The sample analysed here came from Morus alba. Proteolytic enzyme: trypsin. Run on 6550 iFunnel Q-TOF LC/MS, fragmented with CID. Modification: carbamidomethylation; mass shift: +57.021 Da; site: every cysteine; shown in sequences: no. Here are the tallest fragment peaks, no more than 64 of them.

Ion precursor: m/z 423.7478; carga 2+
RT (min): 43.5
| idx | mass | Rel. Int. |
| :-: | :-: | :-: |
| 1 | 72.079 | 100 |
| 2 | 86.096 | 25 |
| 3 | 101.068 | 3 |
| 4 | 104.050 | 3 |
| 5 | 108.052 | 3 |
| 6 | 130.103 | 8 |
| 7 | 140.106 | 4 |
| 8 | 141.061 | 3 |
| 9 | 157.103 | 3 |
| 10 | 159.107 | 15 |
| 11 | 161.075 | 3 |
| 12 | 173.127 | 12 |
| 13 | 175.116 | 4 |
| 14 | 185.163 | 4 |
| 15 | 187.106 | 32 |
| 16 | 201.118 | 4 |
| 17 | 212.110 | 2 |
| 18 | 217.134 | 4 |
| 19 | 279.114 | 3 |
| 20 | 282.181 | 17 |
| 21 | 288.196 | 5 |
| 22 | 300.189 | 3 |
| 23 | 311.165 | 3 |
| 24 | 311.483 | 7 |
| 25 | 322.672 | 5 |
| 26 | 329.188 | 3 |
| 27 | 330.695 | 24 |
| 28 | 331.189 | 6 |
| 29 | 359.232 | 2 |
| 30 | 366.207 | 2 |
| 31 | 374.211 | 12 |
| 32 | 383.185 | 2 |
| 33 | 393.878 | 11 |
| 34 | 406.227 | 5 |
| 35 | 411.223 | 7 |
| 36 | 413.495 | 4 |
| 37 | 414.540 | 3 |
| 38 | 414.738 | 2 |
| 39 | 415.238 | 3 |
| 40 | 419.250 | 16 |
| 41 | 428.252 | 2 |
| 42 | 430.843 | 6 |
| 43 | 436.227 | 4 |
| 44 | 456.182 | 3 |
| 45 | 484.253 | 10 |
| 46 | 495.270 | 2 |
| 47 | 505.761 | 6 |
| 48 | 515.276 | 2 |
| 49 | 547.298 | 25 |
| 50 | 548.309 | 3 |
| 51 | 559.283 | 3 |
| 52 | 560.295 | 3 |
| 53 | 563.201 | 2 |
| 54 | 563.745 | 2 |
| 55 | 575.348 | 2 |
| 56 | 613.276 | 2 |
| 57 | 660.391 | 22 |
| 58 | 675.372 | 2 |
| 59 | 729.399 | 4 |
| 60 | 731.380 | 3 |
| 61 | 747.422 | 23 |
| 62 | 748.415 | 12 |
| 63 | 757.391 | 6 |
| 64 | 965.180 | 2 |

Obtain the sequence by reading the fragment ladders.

Precursor record: m/z 423.7478 | charge 2+ | neutral mass 845.481 Da.

Series: y; read from: C-terminus; start: water plus a proton (19.018):
y1 175.116: +156.098 = R
y3 419.250: +244.134 = a gap consistent with F + P, or L/I + M
y4 547.298: +128.048 = Q
y5 660.391: +113.093 = L/I
y6 747.422: +87.031 = S
Spacing between the final y ion and MH+: 99.07 = V

b ladder as read from the N-terminus, with a proton (1.007) as the base:
b? 187.106: +186.099 = a gap consistent with W, or S + V
b? 300.189: +113.083 = L/I
b? 428.252: +128.063 = Q
b? 559.283: +131.031 = M
Spacing between the final b ion and MH+ minus water: 269.19 = a gap consistent with L/I + R

Given the precursor mass, the b ion at 559.283 and the y ion at 175.116 break bonds that are 113.10 apart: L/I

The assignment is VSLQMIR, and calculation gives its mass as 845.479 Da. The steps do not tell L from I, so the letters chosen there are not shown by the ladders.

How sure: 98%
Fragment ions: 72.079 is immonium V, 86.096 is immonium L/I, 104.050 is immonium M, 175.116 is y1+, 187.106 is b2+, 282.181 is b3-H2O+, 300.189 is b3+, 330.695 is y5++, 374.211 is y6++, 411.223 is b4-NH3+, 414.738 is parent-H2O++, 415.238 is parent-NH3++, 419.250 is y3+, 428.252 is b4+, 547.298 is y4+, 559.283 is b5+, 660.391 is y5+, 729.399 is y6-H2O+, 747.422 is y6+